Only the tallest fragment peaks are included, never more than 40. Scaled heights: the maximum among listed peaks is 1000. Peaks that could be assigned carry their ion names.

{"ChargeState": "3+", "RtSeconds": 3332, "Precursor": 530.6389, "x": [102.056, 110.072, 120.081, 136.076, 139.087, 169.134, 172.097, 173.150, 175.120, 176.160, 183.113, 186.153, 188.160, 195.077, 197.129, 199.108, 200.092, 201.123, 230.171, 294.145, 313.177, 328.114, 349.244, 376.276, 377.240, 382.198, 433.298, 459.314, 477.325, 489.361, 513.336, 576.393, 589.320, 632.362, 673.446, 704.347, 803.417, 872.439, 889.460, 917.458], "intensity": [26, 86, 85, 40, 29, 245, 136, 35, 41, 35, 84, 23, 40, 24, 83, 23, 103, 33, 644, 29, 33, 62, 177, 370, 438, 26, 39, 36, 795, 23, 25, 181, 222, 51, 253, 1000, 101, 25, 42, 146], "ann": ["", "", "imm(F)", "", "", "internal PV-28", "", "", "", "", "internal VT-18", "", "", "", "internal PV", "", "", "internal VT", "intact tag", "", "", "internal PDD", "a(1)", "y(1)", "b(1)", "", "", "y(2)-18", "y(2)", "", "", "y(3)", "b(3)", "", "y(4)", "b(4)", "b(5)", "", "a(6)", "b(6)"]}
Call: (+229.16)-FPDDVNPVTK(+229.16)
Est. probability: 99%
Elemental formula: C67[13C]8H118N14[15N]2O21 | Calculated monoisotopic mass: 1588.8867 Da | Precursor mass error: +5.2 ppm | Explained intensity: 85% | Bonds covered: 8 of 9 | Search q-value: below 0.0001 | Neutral mass: 1588.895 Da | Residues whose order the peaks leave open: P2-D3

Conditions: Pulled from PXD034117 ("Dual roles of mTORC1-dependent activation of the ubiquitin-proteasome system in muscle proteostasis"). Taxon: Mus musculus. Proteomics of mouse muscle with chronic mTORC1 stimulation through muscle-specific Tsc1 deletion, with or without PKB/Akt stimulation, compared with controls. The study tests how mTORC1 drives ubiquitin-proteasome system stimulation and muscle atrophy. Sample details: material: skeletal muscle. The peptides result from digestion with trypsin. Instrument | Q Exactive HF.